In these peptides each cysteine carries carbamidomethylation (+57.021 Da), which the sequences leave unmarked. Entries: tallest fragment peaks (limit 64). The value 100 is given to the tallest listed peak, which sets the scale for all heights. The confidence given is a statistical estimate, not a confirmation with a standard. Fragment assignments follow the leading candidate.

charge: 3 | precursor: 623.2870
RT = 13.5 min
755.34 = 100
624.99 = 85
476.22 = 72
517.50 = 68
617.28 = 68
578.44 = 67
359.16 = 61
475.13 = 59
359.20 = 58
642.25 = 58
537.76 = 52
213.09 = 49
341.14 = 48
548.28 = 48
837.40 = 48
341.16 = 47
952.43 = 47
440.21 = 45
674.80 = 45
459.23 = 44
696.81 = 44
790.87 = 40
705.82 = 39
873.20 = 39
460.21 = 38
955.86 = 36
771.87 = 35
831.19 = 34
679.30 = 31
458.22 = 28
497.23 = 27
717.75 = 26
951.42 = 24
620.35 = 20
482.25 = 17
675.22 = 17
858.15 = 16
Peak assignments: 359.20 [y3], 951.42 [y9], 476.22 [y9^2], 705.82 [y14^2], 755.34 [y15^2], 790.87 [y16^2], 359.16 [b4], 458.22 [b5], 696.81 [y14-18^2], 341.14 [b4-18], 440.21 [b5-18], 497.23 [b6-18], 617.28 [precursor-18^3]
Rank 1: ADTAVGATTEPEHGGDPSR 0.90
Theoretical neutral mass: 1866.8344 Da
Precursor mass error: +2.6 ppm
Explained intensity: 39%
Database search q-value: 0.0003
Protein match: Ubiquinol-cytochrome c reductase iron-sulfur subunit (CCNA_00505, A0A0H3C5K1)
Residues: 2-20
Organism: Caulobacter vibrioides
Measured neutral mass: 1866.839 Da
Order not shown by the fragments: A1-T3, G6-E10, P11-D16, P17-R19

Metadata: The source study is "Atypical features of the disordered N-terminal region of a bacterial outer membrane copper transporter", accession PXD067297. The material is from Caulobacter vibrioides NA1000. Recorded for this sample: strain: NA1000; medium: PYE. Peptides were generated by digestion with trypsin. Instrument: timsTOF Pro.